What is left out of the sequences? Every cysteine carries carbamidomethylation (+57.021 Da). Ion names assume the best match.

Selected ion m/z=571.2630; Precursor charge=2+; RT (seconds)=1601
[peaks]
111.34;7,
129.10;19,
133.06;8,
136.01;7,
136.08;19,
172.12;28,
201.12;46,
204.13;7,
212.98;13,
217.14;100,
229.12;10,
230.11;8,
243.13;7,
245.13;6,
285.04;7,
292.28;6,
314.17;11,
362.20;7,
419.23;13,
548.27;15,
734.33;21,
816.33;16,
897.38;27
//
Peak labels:
  204.13 y2 +GK
  362.20 y4 +SA
  419.23 y5 +G
  548.27 y6 +E
  734.33 y8 +GE
  897.38 y9 +Y
  245.13 b2 +MI
  129.10 y1-18
  217.14 a2
  136.08 imm(Y)
Peptide call: MIYGEEGSAGK 99%
Elemental formula: C48H76N12O18S
Calculated mass: 1140.5121 Da
Explained intensity: 57%
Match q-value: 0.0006
Protein: Phosphoenolpyruvate synthase (L292_1832, S7WVF0)
Location: 262-272
Organism: Acinetobacter junii

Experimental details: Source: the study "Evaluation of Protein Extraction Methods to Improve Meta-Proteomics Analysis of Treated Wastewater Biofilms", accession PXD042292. Digestion of the proteins employed trypsin. What were the spectra measured on? Q Exactive HF.